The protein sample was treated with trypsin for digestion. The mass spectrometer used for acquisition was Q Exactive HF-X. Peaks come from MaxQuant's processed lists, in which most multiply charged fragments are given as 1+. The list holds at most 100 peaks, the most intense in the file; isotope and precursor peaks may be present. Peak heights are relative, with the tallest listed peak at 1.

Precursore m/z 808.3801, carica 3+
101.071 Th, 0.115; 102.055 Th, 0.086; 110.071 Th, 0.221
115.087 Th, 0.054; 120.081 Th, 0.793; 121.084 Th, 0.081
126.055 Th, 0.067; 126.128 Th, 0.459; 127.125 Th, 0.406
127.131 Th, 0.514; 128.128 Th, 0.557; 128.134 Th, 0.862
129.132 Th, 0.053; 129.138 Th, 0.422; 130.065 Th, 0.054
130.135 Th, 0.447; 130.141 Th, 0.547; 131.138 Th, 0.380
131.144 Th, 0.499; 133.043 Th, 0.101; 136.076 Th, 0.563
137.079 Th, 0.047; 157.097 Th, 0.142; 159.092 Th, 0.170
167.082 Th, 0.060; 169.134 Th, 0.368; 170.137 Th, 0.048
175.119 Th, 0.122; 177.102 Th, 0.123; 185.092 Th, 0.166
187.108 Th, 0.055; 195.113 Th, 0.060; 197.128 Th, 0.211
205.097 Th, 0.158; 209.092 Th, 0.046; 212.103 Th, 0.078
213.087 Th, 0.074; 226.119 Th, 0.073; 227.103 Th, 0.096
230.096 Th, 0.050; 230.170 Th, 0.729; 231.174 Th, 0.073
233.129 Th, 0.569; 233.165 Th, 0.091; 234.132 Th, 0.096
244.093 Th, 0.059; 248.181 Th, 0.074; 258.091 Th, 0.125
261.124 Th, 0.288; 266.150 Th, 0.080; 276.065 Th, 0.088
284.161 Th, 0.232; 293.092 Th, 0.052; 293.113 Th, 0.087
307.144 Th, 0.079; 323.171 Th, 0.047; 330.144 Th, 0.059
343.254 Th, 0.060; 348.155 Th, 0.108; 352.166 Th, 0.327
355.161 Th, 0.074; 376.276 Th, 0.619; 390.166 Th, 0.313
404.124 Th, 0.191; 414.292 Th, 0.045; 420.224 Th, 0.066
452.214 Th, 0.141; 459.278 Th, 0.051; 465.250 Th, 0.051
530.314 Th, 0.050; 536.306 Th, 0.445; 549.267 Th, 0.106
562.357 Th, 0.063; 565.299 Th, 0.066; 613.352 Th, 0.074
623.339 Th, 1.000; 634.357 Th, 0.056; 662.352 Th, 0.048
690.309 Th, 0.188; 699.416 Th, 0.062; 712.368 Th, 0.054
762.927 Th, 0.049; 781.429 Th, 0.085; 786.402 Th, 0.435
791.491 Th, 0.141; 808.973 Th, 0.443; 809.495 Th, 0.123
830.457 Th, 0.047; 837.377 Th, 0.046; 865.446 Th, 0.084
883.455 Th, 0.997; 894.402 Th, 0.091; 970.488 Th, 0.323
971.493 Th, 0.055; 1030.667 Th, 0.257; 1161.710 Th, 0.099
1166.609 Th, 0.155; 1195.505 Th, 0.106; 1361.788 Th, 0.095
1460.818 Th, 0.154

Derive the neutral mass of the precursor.
2422.118 Da, which is the difference m/z − 1.00728 multiplied by 3.

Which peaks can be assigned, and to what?
y1 +K(+229.16) 376.276 | y2 +C(+57.02) 536.306 | y3 +S 623.339 | y4 +Y 786.402 | y5 +P 883.455 | y6 +S 970.488 | y8 +PV 1166.609 | b2 +GF 205.097 | b3 +F 352.166 | b4 +I 465.250 | y5-H2O 865.446 | a2 177.102 | internal SP-CO 157.097 | internal SP-H2O 167.082 | internal PV-CO 169.134 | internal SP 185.092 | internal VS 187.108 | internal PV 197.128 | internal EP-H2O 209.092 | internal QP 226.119 | internal EP 227.103 | internal PY-CO 233.129 | internal DQ 244.093 | internal PY 261.124 | internal PVS-H2O 266.150 | internal C(+57.02)D 276.065 | internal PVS 284.161 | internal YE 293.113 | internal SPY-H2O 330.144 | internal SPY 348.155 | internal PYE 390.166 | internal C(+57.02)DQ 404.124 | imm. Q 101.071 | imm. E 102.055 | imm. F 120.081 | imm. C(cam) 133.043 | imm. Y 136.076 | cleaved tag 230.170 | reporter ion 126.128 | reporter ion 127.125 | reporter ion 127.131 | reporter ion 128.128 | reporter ion 128.134 | reporter ion 129.132 | reporter ion 129.138 | reporter ion 130.135 | reporter ion 130.141 | reporter ion 131.138 | reporter ion 131.144 | imm. F isotope 121.084 | imm. Y isotope 137.079 | internal PV-CO isotope 170.137 | cleaved tag isotope 231.174 | internal PY-CO isotope 234.132 | y6 isotope 971.493

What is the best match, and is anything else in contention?
GFFIC(+57.02)DQPYEPVSPYSC(+57.02)K(+229.16)
Probability: 99%